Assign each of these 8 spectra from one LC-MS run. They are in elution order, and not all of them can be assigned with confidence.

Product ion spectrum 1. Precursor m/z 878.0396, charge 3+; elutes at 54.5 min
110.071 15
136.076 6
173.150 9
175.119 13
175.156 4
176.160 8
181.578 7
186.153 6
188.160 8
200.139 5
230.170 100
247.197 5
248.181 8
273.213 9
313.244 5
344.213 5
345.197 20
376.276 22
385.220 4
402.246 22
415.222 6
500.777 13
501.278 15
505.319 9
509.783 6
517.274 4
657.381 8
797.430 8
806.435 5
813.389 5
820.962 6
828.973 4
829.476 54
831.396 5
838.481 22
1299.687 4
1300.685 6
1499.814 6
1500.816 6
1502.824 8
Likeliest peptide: [TMT6plex]-DNK[TMT6plex]S[Phospho]DYENS[Phospho]EANEDNIR at M+1 (prob. 0.50); else [TMT6plex]-DNK[TMT6plex]SDY[Phospho]ENS[Phospho]EANEDNIR at M+1 (prob. 0.25); else [TMT6plex]-DNK[TMT6plex]S[Phospho]DY[Phospho]ENSEANEDNIR at M+1 (prob. 0.15)
The doubt is over which residue is modified.
Matched peaks, assuming the first:
imm(Y)	136.08
y1	175.12
cleaved tag	230.17
b1	345.20
y3-NH3	385.22
y3	402.25
b5-H3PO4++	500.78
b5-H3PO4++ 13C	501.28
y4	517.27
y7-H2O	813.39
y7	831.40

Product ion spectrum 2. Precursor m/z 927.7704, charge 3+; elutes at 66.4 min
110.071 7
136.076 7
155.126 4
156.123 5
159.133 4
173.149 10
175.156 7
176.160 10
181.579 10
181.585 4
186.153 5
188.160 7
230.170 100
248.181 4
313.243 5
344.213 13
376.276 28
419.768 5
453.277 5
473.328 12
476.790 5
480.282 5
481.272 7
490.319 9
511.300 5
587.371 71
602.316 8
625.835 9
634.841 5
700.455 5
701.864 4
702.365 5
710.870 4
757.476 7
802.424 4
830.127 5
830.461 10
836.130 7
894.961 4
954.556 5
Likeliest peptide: [TMT6plex]-NHK[TMT6plex]NS[Phospho]NDS[Phospho]TLS[Phospho]QGLPNK[TMT6plex] (prob. 0.60); else [TMT6plex]-NHK[TMT6plex]NS[Phospho]NDST[Phospho]LS[Phospho]QGLPNK[TMT6plex] (prob. 0.25); else [TMT6plex]-NHK[TMT6plex]NS[Phospho]NDS[Phospho]T[Phospho]LSQGLPNK[TMT6plex] (prob. 0.05)
The doubt is over which residue is modified.
Matched peaks, assuming the first:
imm(H)	110.07
cleaved tag	230.17
b1	344.21
y1	376.28
b3++	419.77
a2	453.28
b4++	476.79
b2	481.27
y2	490.32
b5-H3PO4++	511.30
y3	587.37
b7-H3PO4++	625.84
y4	700.46
y5	757.48
y7-H3PO4	954.56

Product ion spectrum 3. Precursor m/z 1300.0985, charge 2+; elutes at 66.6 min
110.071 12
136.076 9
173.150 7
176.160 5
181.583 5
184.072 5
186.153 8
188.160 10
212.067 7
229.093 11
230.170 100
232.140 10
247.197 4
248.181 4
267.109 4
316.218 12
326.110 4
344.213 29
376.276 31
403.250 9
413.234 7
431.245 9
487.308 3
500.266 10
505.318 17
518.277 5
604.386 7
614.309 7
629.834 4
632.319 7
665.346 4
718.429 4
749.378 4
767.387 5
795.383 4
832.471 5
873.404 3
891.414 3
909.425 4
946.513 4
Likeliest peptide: [TMT6plex]-NSSNYNNS[Phospho]EGYINNNVEK[TMT6plex] at M+1 (prob. 0.70); else [TMT6plex]-NSSNYNNSEGY[Phospho]INNNVEK[TMT6plex] at M+1 (prob. 0.30)
The doubt is over which residue is modified.
Matched peaks, assuming the first:
imm(Y)	136.08
NN internal	229.09
cleaved tag	230.17
a1	316.22
b1	344.21
y1	376.28
a2	403.25
b2-H2O	413.23
b2	431.25
y2-H2O	487.31
b3-H2O	500.27
y2	505.32
b3	518.28
y3	604.39
b4-H2O	614.31
b4	632.32
y4	718.43
a5	767.39
b5	795.38
y5	832.47
b6-H2O	891.41
b6	909.43
y6	946.51

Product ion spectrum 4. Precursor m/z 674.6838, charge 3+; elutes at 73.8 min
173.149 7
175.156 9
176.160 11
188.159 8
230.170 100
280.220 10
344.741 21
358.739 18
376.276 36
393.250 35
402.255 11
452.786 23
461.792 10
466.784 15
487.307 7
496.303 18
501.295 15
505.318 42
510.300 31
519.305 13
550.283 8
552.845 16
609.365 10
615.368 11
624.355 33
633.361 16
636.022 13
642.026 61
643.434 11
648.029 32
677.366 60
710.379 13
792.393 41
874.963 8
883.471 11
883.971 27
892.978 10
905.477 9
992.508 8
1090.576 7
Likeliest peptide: [TMT6plex]-K[TMT6plex]ESFS[Phospho]IN[Deamidated]GDEK[TMT6plex] (prob. 0.70)
Matched peaks:
cleaved tag	230.17
b2++	358.74
y1	376.28
b3-H2O++	393.25
b3++	402.26
b4-H2O++	466.78
y2-H2O	487.31
y2	505.32
b5-H3PO4++	510.30
b5-H2O++	550.28
b7-H3PO4++	624.36
prec-H3PO4+++	642.03
y4	677.37
b9-H3PO4++	710.38
y5	792.39
y6	905.48

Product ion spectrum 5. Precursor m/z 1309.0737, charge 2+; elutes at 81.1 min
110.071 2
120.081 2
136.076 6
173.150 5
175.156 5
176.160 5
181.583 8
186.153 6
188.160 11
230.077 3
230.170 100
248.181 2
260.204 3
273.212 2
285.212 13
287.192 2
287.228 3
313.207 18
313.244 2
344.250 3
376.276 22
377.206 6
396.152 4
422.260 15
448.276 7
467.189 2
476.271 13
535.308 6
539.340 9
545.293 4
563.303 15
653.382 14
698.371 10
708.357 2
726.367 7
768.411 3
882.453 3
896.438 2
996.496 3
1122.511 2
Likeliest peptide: [TMT6plex]-M[Oxidation]YSY[Phospho]TSNEATFNNDNYK[TMT6plex] at M+1 (prob. 0.20); else [TMT6plex]-M[Oxidation]YSYTSNEAT[Phospho]FNNDNYK[TMT6plex] at M+1 (prob. 0.15); else [TMT6plex]-M[Oxidation]YSYTS[Phospho]NEATFNNDNYK[TMT6plex] at M+1 (prob. 0.15); else [TMT6plex]-M[Oxidation]YSYT[Phospho]SNEATFNNDNYK[TMT6plex] at M+1 (prob. 0.15)
The doubt is over which residue is modified.
Matched peaks, assuming the first:
imm(F)	120.08
imm(Y)	136.08
cleaved tag	230.17
y1	376.28
b1	377.21
b2-CH4SO	476.27
y2	539.34
b3-CH4SO	563.30
y3	653.38
y4	768.41
y5	882.45
y6	996.50

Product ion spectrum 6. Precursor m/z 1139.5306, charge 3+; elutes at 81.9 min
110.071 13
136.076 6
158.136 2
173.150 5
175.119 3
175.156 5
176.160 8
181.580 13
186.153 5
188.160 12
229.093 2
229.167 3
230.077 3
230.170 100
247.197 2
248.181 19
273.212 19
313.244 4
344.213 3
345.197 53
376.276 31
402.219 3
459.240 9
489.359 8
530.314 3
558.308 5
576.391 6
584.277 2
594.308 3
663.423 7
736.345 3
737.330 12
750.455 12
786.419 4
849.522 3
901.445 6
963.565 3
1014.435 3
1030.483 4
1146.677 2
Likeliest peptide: [TMT6plex]-N[Deamidated]NYDY[Phospho]NNNK[TMT6plex]NDDDDSINVSSSLK[TMT6plex] (prob. 0.50); else [TMT6plex]-NN[Deamidated]YDY[Phospho]NNNK[TMT6plex]NDDDDSINVSSSLK[TMT6plex] (prob. 0.35)
Matched peaks, assuming the first:
imm(Y)	136.08
cleaved tag	230.17
b1	345.20
y1	376.28
b2	459.24
y2	489.36
y8-NH3++	530.31
y3	576.39
a3	594.31
y4	663.42
b4	737.33
y5	750.46
y6	849.52
y7	963.57

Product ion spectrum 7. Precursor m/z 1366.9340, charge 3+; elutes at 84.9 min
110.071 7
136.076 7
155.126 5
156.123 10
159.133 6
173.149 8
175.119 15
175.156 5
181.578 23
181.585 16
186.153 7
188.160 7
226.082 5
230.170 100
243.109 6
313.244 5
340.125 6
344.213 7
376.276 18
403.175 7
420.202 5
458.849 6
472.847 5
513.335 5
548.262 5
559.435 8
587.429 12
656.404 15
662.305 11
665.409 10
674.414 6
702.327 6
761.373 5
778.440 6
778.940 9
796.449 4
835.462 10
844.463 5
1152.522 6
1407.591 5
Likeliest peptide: [TMT6plex]-K[TMT6plex]K[TMT6plex]SS[Phospho]NDEDNINS[Phospho]ES[Phospho]DINENNYVNQNMR (prob. 0.40); else [TMT6plex]-K[TMT6plex]K[TMT6plex]S[Phospho]SNDEDNINS[Phospho]ES[Phospho]DINENNYVNQNMR (prob. 0.35)
The doubt is over which residue is modified.
Matched peaks, assuming the first:
imm(Y)	136.08
y1	175.12
cleaved tag	230.17
y3-NH3	403.18
y3	420.20
b2++	472.85
y4	548.26
a1	559.44
b1	587.43
y5	662.31
b6-H3PO4++	665.41
y6	761.37
b9-H3PO4++	844.46
y9	1152.52

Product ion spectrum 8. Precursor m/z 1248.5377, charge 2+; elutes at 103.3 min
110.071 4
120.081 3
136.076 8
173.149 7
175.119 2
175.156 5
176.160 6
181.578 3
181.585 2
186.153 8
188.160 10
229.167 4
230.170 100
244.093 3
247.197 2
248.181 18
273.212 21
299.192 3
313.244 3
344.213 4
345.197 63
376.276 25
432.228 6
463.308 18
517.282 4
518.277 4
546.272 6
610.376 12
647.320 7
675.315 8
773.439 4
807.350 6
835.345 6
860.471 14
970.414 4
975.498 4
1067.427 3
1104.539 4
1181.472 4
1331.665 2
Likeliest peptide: [TMT6plex]-N[Deamidated]S[Phospho]NEC[Carbamidomethyl]YSGGIEDSYFSK[TMT6plex] (prob. 0.45); else [TMT6plex]-NS[Phospho]N[Deamidated]EC[Carbamidomethyl]YSGGIEDSYFSK[TMT6plex] (prob. 0.45)
Matched peaks, assuming the first:
imm(F)	120.08
imm(Y)	136.08
cleaved tag	230.17
b1	345.20
y1	376.28
y2	463.31
y3	610.38
y4	773.44
y5	860.47
y6	975.50
b7-H3PO4	1067.43
y7	1104.54
b9-H3PO4	1181.47
y10	1331.67

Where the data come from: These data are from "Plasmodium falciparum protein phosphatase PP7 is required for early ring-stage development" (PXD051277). Sample organism: Plasmodium falciparum 3D7. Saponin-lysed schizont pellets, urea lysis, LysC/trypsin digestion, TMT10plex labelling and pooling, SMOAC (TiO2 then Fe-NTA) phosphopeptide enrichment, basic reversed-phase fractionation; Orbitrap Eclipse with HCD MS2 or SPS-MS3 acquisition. Conditions of this sample: strain: 3D7 DiCre PP7-HA:loxP; material: schizonts (saponin-lysed parasite pellet); medium: RPMI 1640 with Albumax II in human erythrocytes; extract: SMOAC phosphopeptide enrichment, basic reversed-phase fractionation; tmt channels: vehicle (DMSO) vs rapamycin-induced PP7 disruption, 5 each; fraction: fraction 4. Proteolysis: trypsin. Note that the data were acquired on Orbitrap Eclipse with HCD fragmentation.